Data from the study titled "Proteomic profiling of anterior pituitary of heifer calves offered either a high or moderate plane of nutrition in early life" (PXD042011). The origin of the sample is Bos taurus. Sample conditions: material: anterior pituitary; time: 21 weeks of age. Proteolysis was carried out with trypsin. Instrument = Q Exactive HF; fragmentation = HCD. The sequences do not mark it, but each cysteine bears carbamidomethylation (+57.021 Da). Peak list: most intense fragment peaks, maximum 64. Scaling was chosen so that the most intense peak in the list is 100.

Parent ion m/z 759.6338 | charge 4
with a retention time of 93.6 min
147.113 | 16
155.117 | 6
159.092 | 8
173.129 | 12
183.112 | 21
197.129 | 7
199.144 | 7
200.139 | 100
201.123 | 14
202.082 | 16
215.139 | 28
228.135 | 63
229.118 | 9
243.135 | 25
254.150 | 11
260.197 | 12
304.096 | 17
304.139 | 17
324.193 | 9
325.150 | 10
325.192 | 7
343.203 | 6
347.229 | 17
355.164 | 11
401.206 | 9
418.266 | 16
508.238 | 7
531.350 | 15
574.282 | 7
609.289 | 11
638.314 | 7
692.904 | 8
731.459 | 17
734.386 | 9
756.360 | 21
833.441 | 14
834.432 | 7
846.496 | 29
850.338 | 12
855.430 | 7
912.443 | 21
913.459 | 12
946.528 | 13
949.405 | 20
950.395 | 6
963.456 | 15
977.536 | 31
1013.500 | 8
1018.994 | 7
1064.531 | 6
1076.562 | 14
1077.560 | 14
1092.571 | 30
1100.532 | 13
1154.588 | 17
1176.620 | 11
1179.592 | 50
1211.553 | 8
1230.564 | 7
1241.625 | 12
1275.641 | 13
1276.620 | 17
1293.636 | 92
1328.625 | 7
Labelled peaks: b3-H2O 254.15 | b4 401.21 | y4 574.28 | b10-H2O 963.46 | y20++ 1092.57 | y10 1154.59 | b12 1211.55 | y11 1241.63
Candidates, best first:
* ASLEPGAEPEMVVNSGLISPEGLAIDHFR, 60%